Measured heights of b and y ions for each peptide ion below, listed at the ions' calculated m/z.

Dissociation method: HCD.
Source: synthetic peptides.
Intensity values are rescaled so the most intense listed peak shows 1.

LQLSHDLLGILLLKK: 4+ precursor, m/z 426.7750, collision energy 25
147.113 0.14 y_1; 194.650 0.02 y_3^2; 242.150 0.41 b_2; 243.186 0.02 y_6^3; 251.192 0.14 y_4^2
275.208 0.24 y_2; 290.166 0.04 b_5^2; 307.734 0.39 y_5^2; 347.680 0.11 b_6^2; 355.234 0.02 b_3
364.276 0.07 y_6^2; 388.292 0.55 y_3; 392.786 0.18 y_7^2; 404.222 0.05 b_7^2; 421.611 0.16 y_11^3
449.328 0.13 y_8^2; 450.622 0.19 y_12^3; 460.764 0.02 b_8^2; 488.317 0.99 y_13^3; 489.274 0.18 b_9^2
501.376 1.00 y_4; 505.870 0.07 y_9^2; 519.996 0.04 b_14^3; 531.003 0.14 y_14^3; 545.816 0.08 b_10^2
563.384 0.10 y_10^2; 602.358 0.01 b_11^2; 614.460 0.76 y_5; 631.913 0.14 y_11^2; 675.429 0.23 y_12^2
694.352 0.12 b_6; 727.544 0.08 y_6; 731.971 0.04 y_13^2; 784.565 0.38 y_7; 807.436 0.09 b_7
897.650 0.07 y_8; 920.520 0.02 b_8; 977.541 0.55 b_9; 1010.734 0.01 y_9; 1090.625 0.11 b_10
1125.760 0.01 y_10; 1203.710 0.01 b_11

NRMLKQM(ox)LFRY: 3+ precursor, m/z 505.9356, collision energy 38
182.081 1.00 y_1; 271.151 0.30 b_2; 322.189 0.17 b_5^2; 338.182 0.19 y_2; 386.218 0.22 b_6^2
402.192 0.39 b_3; 485.251 0.52 y_3; 515.276 0.73 b_4; 598.335 0.66 y_4; 643.371 0.66 b_5
745.370 0.22 y_5

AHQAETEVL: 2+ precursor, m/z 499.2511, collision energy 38
132.102 0.72 y_1; 209.103 0.89 b_2; 231.170 0.28 y_2; 269.124 0.01 b_5^2; 319.648 0.03 b_6^2
337.162 1.00 b_3; 408.199 0.48 b_4; 537.242 0.53 b_5; 638.289 0.35 b_6; 767.332 0.41 b_7
866.400 0.03 b_8

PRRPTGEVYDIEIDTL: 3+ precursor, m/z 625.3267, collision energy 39
132.102 0.08 y_1; 233.150 0.09 y_2; 254.161 0.02 b_2; 333.196 0.01 b_6^2; 348.177 0.01 y_3
397.717 0.09 b_7^2; 410.262 0.02 b_3; 447.251 0.04 b_8^2; 461.261 0.01 y_4; 528.783 0.04 b_9^2
586.296 1.00 b_10^2; 642.838 0.07 b_11^2; 707.360 0.26 b_12^2; 763.902 0.01 b_13^2; 794.427 0.01 b_7
821.415 0.05 b_14^2; 893.495 0.01 b_8; 1171.585 0.01 b_10; 1284.670 0.01 b_11; 1413.712 0.01 b_12

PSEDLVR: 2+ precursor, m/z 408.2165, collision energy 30
175.119 0.10 y_1; 185.092 0.08 b_2; 274.187 0.02 y_2; 314.135 0.01 b_3; 387.271 0.15 y_3
429.162 0.02 b_4; 502.298 0.14 y_4; 542.246 0.01 b_5; 631.341 0.27 y_5; 641.314 0.01 b_6
718.373 1.00 y_6

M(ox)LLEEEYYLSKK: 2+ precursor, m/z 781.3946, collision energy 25
147.113 0.09 y_1; 261.127 0.72 b_2; 275.208 0.11 y_2; 362.240 0.27 y_3; 374.211 0.80 b_3
475.324 0.12 y_4; 503.253 0.19 b_4; 632.296 0.04 b_5; 638.387 0.17 y_5; 651.335 0.26 y_10^2
707.877 0.07 y_11^2; 761.339 0.04 b_6; 801.451 0.17 y_6; 924.402 0.07 b_7; 930.493 0.25 y_7
1059.536 0.51 y_8; 1087.465 0.07 b_8; 1188.578 1.00 y_9; 1200.549 0.03 b_9; 1287.581 0.03 b_10
1301.662 0.86 y_10

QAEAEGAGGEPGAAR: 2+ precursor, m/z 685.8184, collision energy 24
175.119 0.07 y_1; 200.103 0.13 b_2; 246.156 0.08 y_2; 329.146 0.32 b_3; 400.183 0.24 b_4
471.267 0.73 y_5; 529.225 0.34 b_5; 586.247 0.19 b_6; 600.310 0.09 y_6; 621.789 0.07 y_14^2
714.353 0.81 y_8; 785.390 0.35 y_9; 842.411 1.00 y_10; 900.369 0.26 b_10; 971.454 0.53 y_11
1042.491 0.33 y_12; 1125.481 0.04 b_13

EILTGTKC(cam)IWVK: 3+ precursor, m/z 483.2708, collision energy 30
147.113 0.23 y_1; 243.134 0.05 b_2; 246.181 0.11 y_2; 417.239 0.07 y_6^2; 432.261 0.10 y_3
467.763 0.07 y_7^2; 496.273 0.51 y_8^2; 545.345 0.04 y_4; 546.797 1.00 y_9^2; 603.339 0.54 y_10^2
615.335 0.02 b_6; 705.375 0.16 y_5; 833.470 0.07 y_6; 934.518 0.02 y_7; 991.539 0.10 y_8

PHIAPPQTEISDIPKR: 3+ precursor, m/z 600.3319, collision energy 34
175.119 0.72 y_1; 235.119 0.98 b_2; 258.650 0.19 b_5^2; 307.176 0.13 b_6^2; 348.203 0.19 b_3
358.208 0.14 y_6^2; 371.206 0.20 b_7^2; 400.267 0.58 y_3; 414.751 0.13 y_7^2; 419.240 0.66 b_4
421.730 0.10 b_8^2; 486.251 0.19 b_9^2; 513.351 1.00 y_4; 516.293 0.57 b_5; 628.378 0.27 y_5
642.351 0.17 y_11^2; 690.878 0.95 y_12^2; 715.410 0.97 y_6; 726.396 0.15 y_13^2; 741.404 0.24 b_7
828.494 0.57 y_7; 842.452 0.08 b_8; 957.536 0.32 y_8; 971.495 0.30 b_9; 1058.584 0.51 y_9
1283.695 0.15 y_11